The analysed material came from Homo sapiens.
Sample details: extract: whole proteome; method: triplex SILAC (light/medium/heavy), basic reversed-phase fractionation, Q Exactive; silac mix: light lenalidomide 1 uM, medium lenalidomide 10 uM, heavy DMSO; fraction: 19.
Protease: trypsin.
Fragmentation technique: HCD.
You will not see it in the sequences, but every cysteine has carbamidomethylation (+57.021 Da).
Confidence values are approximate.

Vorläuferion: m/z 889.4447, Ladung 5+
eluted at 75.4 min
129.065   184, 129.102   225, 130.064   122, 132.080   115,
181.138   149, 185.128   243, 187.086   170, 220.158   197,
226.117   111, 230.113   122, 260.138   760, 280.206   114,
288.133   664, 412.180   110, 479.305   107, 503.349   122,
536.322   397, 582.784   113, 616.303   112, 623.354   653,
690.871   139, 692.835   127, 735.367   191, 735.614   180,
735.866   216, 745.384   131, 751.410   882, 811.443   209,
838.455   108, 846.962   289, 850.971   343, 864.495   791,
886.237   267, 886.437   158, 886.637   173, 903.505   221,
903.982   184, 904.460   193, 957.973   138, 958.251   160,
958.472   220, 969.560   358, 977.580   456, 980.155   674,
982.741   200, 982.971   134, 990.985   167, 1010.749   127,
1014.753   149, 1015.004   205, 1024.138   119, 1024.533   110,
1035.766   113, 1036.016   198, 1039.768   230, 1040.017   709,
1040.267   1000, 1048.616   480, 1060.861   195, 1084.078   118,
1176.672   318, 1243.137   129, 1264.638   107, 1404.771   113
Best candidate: TWTQVYKEQVLEPMLNGTDKTPALISDYKEYHTDTTVK
Confidence: 60%
Alternatives: another sequence or form - 40%
Precursor neutral mass: 4442.187 Da
Peak identities: 692.835 y11^2, 990.985 y17^2, 980.155 y26^3, 1060.861 y28^3, 288.133 b2, 616.303 b5, 582.784 b9^2, 129.102 y1-18, 260.138 a2